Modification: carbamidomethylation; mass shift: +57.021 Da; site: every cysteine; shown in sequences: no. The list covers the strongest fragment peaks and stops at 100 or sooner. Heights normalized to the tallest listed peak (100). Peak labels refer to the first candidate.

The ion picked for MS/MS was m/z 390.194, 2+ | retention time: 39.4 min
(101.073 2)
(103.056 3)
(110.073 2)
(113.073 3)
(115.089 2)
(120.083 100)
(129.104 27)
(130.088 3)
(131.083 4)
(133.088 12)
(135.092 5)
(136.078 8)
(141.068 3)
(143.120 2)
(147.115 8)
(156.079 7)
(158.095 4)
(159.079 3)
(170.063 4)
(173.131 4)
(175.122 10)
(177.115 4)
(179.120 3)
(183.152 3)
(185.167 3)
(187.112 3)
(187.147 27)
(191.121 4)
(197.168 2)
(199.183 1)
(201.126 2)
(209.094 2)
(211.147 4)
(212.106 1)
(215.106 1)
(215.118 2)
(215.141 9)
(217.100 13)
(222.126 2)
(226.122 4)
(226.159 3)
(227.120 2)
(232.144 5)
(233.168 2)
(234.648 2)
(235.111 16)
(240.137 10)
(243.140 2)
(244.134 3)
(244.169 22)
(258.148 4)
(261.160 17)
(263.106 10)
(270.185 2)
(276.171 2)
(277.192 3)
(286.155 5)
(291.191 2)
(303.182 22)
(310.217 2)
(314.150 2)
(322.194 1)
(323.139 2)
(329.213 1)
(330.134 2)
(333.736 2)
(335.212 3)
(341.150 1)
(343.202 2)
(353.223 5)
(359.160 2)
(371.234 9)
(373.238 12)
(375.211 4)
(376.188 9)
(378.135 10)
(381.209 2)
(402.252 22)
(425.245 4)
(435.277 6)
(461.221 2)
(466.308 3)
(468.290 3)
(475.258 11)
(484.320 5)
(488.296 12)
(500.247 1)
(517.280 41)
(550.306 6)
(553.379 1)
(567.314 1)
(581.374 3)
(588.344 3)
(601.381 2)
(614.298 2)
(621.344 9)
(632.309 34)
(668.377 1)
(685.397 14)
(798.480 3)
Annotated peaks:
m/z 175.122: y1 +R
m/z 232.144: y2 +G
m/z 303.182: y3 +A
m/z 402.252: y4 +V
m/z 517.280: y5 +D
m/z 632.309: y6 +D
m/z 263.106: b2 +FD
m/z 378.135: b3 +D
m/z 158.095: y1-NH3
m/z 215.118: y2-NH3
m/z 286.155: y3-NH3
m/z 614.298: y6-H2O
m/z 235.111: a2
m/z 187.112: int. DV-CO
m/z 215.106: int. DV
m/z 330.134: int. DDV
m/z 120.083: immonium F
ID: FDDVAGR, probability 0.99
Modified residues: none
Elemental formula: C33H50N10O12
Monoisotopic mass: 778.3610 Da
Intensity explained: 41%
Cleavages seen: 6 of 6
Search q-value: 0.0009
Source protein: Large ribosomal subunit protein bL17 (rplQ, A0A1D2LJE7)
Location: 99-105
Organism: Brochothrix thermosphacta
Observed mass: 778.373 Da
Termini: one end was not made by the enzyme
Order not fixed by the main ion series: none

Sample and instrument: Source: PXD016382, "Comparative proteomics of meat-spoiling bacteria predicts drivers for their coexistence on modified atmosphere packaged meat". Sample conditions: material: bacterial cells; medium: meat simulation medium; time: exponential growth phase. Digestion of the proteins employed trypsin. Spectra from Q Exactive HF-X, fragmentation method HCD.